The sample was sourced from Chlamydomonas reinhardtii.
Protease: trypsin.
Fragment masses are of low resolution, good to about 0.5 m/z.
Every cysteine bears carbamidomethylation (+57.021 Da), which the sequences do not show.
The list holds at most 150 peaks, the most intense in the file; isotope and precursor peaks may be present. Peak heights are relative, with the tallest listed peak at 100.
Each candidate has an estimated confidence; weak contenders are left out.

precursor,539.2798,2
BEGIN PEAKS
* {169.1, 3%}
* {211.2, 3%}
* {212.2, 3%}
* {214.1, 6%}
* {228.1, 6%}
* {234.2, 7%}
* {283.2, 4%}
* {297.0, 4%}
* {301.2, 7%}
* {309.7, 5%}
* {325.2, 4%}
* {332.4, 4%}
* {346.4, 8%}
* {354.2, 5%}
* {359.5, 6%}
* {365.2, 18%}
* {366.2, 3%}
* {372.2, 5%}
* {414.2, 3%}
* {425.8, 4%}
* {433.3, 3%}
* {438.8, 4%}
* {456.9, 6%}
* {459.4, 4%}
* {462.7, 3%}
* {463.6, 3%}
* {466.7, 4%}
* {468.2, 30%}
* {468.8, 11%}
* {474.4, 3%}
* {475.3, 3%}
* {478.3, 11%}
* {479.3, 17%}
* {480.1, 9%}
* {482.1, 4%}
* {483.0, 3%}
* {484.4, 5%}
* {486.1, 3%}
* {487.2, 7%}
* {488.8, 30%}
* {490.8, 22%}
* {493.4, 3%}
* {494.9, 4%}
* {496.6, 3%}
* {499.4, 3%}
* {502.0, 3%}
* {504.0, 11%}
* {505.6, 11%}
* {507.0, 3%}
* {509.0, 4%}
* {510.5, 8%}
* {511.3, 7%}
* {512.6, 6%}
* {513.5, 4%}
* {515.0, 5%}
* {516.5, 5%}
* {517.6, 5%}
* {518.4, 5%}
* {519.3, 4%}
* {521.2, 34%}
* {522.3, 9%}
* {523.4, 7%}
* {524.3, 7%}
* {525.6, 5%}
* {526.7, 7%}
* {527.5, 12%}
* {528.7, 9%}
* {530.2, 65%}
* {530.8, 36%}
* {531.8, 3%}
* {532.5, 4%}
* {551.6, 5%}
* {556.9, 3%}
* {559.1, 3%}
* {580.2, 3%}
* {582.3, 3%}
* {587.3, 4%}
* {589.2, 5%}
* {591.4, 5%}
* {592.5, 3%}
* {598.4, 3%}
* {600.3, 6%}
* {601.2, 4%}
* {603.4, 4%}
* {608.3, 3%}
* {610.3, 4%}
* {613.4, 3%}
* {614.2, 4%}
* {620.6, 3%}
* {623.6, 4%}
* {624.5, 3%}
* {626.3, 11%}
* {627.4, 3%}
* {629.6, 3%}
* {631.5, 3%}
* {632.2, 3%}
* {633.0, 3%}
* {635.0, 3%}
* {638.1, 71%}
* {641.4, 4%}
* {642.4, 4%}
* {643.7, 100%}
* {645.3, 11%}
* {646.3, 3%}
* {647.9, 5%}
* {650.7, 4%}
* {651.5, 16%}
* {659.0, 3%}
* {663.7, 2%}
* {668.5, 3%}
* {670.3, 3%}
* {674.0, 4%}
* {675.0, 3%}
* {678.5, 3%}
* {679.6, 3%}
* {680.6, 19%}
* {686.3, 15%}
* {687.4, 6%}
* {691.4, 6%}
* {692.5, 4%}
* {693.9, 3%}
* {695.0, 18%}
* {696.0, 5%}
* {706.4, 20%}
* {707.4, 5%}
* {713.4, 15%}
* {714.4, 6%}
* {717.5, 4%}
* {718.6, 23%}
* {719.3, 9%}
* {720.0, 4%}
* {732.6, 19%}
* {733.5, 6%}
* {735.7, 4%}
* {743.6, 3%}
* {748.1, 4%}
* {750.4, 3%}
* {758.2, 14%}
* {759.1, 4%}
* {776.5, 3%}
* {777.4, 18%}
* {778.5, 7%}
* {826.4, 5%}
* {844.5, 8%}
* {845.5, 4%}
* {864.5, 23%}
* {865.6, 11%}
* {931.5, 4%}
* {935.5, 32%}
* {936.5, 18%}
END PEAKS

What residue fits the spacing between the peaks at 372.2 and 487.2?
Measured gap 115.0 versus residue mass 115.0: a match to aspartate (D).

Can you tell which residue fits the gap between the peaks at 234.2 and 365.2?
The peaks are 131.0 apart, matching methionine (M) with residue mass 131.0.

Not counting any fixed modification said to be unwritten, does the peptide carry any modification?
Negative.

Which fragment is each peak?
m/z 530.2: precursor-H2O++
m/z 935.5: y9
m/z 864.5: y8
m/z 706.4: y6
m/z 365.2: y3
m/z 936.5: y9 isotope
m/z 777.4: y7
m/z 713.4: b8
m/z 504.0: y10++
m/z 478.3: y4
m/z 865.6: y8 isotope
m/z 844.5: b9
m/z 301.2: b4
m/z 234.2: y2
m/z 778.5: y7 isotope
m/z 487.2: b6
m/z 600.3: b7
m/z 714.4: b8 isotope
m/z 214.1: b3
m/z 591.4: y5
m/z 372.2: b5
m/z 707.4: y6 isotope
m/z 826.4: b9-H2O
m/z 283.2: b4-H2O
m/z 845.5: b9 isotope
m/z 931.5: b10
m/z 582.3: b7-H2O
m/z 366.2: y3 isotope

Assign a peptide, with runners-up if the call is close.
- AAASADLLMSK	almost certain

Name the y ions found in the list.
y2, y3, y4, y5, y6, y7, y8, y9 and y10.

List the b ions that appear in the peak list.
b3, b4, b5, b6, b7, b8, b9 and b10.

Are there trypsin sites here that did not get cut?
None.